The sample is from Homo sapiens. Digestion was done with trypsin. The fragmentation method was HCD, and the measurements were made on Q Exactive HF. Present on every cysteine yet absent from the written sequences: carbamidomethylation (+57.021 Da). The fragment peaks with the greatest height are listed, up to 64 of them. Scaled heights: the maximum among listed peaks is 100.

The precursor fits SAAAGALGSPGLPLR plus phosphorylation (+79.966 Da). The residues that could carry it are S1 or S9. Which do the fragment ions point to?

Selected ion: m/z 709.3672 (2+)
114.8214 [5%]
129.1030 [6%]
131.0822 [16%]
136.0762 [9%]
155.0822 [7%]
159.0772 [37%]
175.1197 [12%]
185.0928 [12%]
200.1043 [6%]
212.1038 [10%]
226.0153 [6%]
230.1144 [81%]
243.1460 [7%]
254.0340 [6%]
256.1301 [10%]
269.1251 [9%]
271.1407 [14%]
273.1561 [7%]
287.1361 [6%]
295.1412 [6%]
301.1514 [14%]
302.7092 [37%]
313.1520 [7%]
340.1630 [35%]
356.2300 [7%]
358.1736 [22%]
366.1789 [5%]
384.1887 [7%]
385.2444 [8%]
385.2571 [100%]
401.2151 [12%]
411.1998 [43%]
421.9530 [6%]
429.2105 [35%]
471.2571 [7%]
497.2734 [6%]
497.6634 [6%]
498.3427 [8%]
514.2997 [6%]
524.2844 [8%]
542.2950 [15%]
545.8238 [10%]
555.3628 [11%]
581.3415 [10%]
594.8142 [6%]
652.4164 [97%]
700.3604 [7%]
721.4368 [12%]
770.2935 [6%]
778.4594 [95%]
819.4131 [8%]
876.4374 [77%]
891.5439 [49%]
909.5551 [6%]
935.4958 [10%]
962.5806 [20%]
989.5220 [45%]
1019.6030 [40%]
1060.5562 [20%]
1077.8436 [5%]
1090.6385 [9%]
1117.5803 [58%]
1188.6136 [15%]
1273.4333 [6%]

What is seen for b3+ at 230.1144, y8+ at 876.4374 and y11+ at 1117.5803 fits S9 and does not fit S1. Modified at S9: SAAAGALGS[Phospho]PGLPLR.

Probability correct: 99%
Explained peaks: a2+ (131.08); int. PG (155.08); b2+ (159.08); y1+ (175.12); int. AAG (200.10); b3-H2O+ (212.10); b3+ (230.11); int. AAAG (271.14); a4+ (273.16); b4+ (301.15); b5-H2O+ (340.16); b5+ (358.17); y3+ (385.26); a6+ (401.22); b6-H2O+ (411.20); b6+ (429.21); y4+ (498.34); a7+ (514.30); b7-H2O+ (524.28); b7+ (542.30); y12-H3PO4++ (545.82); y5+ (555.36); y13-H3PO4++ (581.34); y12++ (594.81); y6+ (652.42); p-H2O++ (700.36); y7-H3PO4+ (721.44); y8-H3PO4+ (778.46); y7+ (819.41); y8+ (876.44); y9-H3PO4+ (891.54); b12-H3PO4+ (935.50); y10-H3PO4+ (962.58); y9+ (989.52); y11-H3PO4+ (1019.60); y10+ (1060.56); y12-H3PO4+ (1090.64); y11+ (1117.58); y12+ (1188.61)